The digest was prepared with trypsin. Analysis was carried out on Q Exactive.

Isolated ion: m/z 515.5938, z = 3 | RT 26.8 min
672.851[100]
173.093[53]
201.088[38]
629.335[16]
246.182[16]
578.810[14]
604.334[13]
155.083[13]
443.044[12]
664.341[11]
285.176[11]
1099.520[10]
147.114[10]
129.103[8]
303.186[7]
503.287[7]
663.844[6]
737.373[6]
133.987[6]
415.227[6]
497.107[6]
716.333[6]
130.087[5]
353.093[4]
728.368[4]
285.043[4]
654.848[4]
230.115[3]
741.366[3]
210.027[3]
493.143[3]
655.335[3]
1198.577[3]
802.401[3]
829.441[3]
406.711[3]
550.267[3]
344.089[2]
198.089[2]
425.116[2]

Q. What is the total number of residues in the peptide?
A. Number of residues: 15.

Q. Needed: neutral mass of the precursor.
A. Take the m/z, subtract 1.00728, multiply what remains by 3, and you get 1543.760 Da.

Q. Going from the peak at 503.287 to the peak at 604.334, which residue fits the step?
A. Difference 101.047, in line with threonine (T) (residue mass 101.048).

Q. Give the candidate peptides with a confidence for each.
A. AESTGRNPQTGAEVK (prob. 0.99)

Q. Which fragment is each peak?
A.
147.114 → y1
246.182 → y2
503.287 → y5
604.334 → y6
829.441 → y8
415.227 → y8(2+)
578.810 → y11(2+)
629.335 → y12(2+)
672.851 → y13(2+)
737.373 → y14(2+)
201.088 → b2
716.333 → b7
1099.520 → b11
550.267 → b11(2+)
129.103 → y1-18
130.087 → y1-17
406.711 → y8-17(2+)
663.844 → y13-18(2+)
664.341 → y13-17(2+)
728.368 → y14-18(2+)
173.093 → a2
230.115 → internal QT

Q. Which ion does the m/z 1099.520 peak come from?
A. Peak m/z 1099.520 -> b11: the first 11 residues (AESTGRNPQTG), charge 1+.

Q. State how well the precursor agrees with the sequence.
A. Calculated m/z: 515.5936; error: +0.3 ppm.

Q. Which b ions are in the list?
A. b2, b7 and b11.